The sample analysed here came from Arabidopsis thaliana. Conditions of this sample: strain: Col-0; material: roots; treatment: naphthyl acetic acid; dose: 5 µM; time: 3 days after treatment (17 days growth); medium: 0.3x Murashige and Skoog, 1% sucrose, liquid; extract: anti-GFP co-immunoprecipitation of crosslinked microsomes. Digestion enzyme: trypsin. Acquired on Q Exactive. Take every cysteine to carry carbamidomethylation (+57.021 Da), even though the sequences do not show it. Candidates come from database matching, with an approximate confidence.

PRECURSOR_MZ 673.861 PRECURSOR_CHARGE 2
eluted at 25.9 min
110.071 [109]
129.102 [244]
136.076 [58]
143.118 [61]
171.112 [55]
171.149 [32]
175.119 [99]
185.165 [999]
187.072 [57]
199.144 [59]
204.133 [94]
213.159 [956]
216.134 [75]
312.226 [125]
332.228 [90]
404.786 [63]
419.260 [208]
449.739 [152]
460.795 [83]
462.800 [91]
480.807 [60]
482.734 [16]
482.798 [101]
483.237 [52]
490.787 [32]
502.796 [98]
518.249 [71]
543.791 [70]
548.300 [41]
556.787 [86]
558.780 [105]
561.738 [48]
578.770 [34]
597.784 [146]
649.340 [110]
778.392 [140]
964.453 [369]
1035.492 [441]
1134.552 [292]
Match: IVVAGEETESKGK
Conf.: almost certain
Formula: C57H99N15O22
Theoretical neutral mass: 1345.7089 Da
Share of listed intensity explained: 77%
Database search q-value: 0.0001
Neutral mass: 1345.707 Da
Order taken from the database: I1-V2, G5-E6, G12-K13
Explained peaks:
a2: 185.165
b2: 213.159
y10: 1035.492
y9: 964.453
y11: 1134.552
y1-H2O: 129.102
y4: 419.260
y7: 778.392
b3: 312.226
y6: 649.340
y11-H2O++: 558.780
y2: 204.133
y3: 332.228
int SK: 216.134
y10++: 518.249
int VA-CO: 143.118
int VV: 199.144
int GE: 187.072
int VA: 171.112
y5: 548.300
int VV-CO: 171.149
y9++: 482.734